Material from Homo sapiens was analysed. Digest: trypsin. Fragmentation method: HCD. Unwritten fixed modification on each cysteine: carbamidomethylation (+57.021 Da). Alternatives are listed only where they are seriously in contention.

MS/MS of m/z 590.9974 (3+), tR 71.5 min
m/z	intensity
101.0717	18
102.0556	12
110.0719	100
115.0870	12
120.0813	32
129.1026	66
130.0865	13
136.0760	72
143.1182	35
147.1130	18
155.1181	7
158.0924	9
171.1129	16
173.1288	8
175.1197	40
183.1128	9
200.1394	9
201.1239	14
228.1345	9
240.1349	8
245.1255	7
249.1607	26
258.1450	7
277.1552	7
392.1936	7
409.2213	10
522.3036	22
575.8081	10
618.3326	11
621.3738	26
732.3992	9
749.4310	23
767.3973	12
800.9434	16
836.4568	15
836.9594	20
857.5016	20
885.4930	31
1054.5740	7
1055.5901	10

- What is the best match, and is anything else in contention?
  VAYQRVPAHQVLFSR (prob. 99%)

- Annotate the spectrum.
  110.0719 is H immonium; 136.0760 is Y immonium; 175.1197 is y(1); 143.1182 is a(2); 120.0813 is F immonium; 885.4930 is b(8); 621.3738 is y(5); 749.4310 is y(6); 522.3036 is y(4); 857.5016 is a(8); 836.9594 is y(14)++ isotope; 101.0717 is Q immonium; 171.1129 is b(2); 800.9434 is y(13)++; 836.4568 is y(14)++; 618.3326 is b(5); 409.2213 is y(3); 575.8081 is b(10)++; 732.3992 is y(6)-NH3; 228.1345 is int(QV); 158.0924 is y(1)-NH3; 200.1394 is int(QV-CO); 245.1255 is y(2)-NH3; 1054.5740 is y(9); 392.1936 is y(3)-NH3

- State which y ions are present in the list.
  y1, y3, y4, y5, y6, y9, y13 and y14.

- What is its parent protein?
  Dysferlin (DYSF, O75923), residues 804 to 818.